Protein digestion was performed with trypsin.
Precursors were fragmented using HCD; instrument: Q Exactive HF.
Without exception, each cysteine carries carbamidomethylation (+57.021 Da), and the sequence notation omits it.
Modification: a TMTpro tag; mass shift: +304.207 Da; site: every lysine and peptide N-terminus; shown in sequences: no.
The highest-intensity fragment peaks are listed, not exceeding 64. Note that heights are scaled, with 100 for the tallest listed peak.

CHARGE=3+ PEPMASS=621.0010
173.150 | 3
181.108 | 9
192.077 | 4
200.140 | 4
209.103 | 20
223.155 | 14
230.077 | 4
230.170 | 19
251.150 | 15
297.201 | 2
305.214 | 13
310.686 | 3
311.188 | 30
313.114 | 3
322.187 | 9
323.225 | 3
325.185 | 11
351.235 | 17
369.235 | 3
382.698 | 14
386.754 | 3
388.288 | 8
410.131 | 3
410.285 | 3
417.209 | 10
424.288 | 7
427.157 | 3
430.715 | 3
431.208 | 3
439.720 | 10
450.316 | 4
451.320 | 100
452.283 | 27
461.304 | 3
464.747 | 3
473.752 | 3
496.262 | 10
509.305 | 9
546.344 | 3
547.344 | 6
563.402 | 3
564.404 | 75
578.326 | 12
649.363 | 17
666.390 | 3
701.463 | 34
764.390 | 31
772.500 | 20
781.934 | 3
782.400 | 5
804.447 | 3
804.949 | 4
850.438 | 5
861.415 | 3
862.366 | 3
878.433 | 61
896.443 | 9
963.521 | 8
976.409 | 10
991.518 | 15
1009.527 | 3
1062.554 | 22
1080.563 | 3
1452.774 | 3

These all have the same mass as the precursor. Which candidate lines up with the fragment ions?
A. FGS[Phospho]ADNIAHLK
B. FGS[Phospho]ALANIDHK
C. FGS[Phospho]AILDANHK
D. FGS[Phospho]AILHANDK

A
Count of matched b and y ions: 10 for A, 3 for B, 3 for C and 3 for D.

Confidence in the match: 99%
Assignments:
451.32  y1
564.40  y2
701.46  y3
351.24  y3^2
772.50  y4
386.75  y4^2
452.28  b1
509.31  b2
862.37  b5
976.41  b6
578.33  b3-H3PO4
649.36  b4-H3PO4
764.39  b5-H3PO4
878.43  b6-H3PO4
991.52  b7-H3PO4
1062.55  b8-H3PO4
424.29  a1
181.11  int(AH-CO)
209.10  int(AH)
223.16  int(HL-CO)
230.08  int(DN)
251.15  int(HL)
322.19  int(IAH)
305.21  intact tag